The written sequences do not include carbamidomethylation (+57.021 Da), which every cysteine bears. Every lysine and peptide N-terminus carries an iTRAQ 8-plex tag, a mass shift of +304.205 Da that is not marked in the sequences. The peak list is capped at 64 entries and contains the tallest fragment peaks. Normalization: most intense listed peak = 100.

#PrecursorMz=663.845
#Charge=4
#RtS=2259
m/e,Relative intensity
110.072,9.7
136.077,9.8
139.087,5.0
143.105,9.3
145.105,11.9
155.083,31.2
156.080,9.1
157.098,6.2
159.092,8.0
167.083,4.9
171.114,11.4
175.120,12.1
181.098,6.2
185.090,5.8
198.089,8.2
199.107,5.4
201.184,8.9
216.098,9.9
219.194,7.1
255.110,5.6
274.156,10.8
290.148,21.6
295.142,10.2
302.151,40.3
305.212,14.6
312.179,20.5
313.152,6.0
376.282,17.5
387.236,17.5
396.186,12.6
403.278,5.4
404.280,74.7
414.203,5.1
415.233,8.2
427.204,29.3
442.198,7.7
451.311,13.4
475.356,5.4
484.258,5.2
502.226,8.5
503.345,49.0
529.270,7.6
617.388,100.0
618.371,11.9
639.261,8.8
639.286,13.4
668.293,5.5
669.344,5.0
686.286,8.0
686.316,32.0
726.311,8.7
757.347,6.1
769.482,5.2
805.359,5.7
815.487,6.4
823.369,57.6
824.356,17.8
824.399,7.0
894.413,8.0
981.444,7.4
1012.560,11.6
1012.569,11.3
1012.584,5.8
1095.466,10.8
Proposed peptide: VVNPTNTIPGFLNSAPSPDDRH
Est. probability: 0.99
Next best: none
Modifications: only the fixed ones; Formula: C109[13C]7H182N33[15N]O37; Backbone bonds with an ion: 13 of 21; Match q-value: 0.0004; Neutral mass: 2651.351 Da; Residues whose order the peaks leave open: P4-T5, N6-L12, P18-D19
Assigned peaks: 617.388 b3; 404.280 b1; 823.369 y7; 503.345 b2; 302.151 internal PGF; 155.083 internal PG; 427.204 y3; 312.179 y2; 376.282 a1; 305.212 intact tag; 639.286 y5; 171.114 internal PT-CO; 1012.569 b7-H2O; 1095.466 y10; 216.098 internal TN; 110.072 imm. H; 156.080 y1; 726.311 y6; 198.089 internal TN-H2O; 415.233 internal IPGF; 894.413 y8; 981.444 y9; 815.487 b5; 181.098 internal PT-H2O; 157.098 internal PS-CO; 313.152 internal NPT; 185.090 internal PS; 805.359 y7-H2O; 199.107 internal PT; 475.356 a2; 167.083 internal PS-H2O

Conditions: The sample originates from Felis catus. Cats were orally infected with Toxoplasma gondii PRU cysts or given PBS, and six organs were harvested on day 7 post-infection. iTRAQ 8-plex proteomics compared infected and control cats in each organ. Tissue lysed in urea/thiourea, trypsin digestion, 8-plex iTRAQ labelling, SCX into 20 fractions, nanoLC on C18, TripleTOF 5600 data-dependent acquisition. Experimental condition: time: 7 days post-infection. The protein sample was treated with trypsin for digestion. The mass spectrometer was TripleTOF 5600.